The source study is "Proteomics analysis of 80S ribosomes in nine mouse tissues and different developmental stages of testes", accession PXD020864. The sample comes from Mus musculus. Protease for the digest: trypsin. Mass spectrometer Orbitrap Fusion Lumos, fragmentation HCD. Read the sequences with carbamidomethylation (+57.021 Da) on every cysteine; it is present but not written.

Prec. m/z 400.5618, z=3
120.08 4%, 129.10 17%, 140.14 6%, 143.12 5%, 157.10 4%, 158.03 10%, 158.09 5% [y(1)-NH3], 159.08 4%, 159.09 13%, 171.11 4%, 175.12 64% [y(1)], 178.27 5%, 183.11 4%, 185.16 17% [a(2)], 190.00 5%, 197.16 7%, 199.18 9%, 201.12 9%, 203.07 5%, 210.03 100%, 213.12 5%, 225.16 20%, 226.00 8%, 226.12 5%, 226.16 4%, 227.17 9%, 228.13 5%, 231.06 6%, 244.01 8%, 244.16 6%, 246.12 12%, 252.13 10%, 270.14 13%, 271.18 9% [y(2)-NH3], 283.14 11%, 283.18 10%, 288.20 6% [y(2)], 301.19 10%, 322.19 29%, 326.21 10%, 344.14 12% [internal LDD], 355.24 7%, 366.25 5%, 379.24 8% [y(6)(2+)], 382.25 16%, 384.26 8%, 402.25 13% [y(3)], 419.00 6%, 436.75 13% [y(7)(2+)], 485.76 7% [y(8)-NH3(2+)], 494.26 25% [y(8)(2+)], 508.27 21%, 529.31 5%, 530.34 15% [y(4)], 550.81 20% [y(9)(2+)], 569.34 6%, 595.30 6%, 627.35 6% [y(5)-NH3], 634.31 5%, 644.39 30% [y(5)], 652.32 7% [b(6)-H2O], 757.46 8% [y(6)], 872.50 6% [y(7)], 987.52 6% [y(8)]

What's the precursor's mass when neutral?
Multiplying (m/z − 1.00728) by 3 gives a neutral mass of 1198.664 Da.

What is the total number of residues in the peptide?
Length: 10 residues.

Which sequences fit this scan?
VLDDLNKNIR
Confidence: 0.99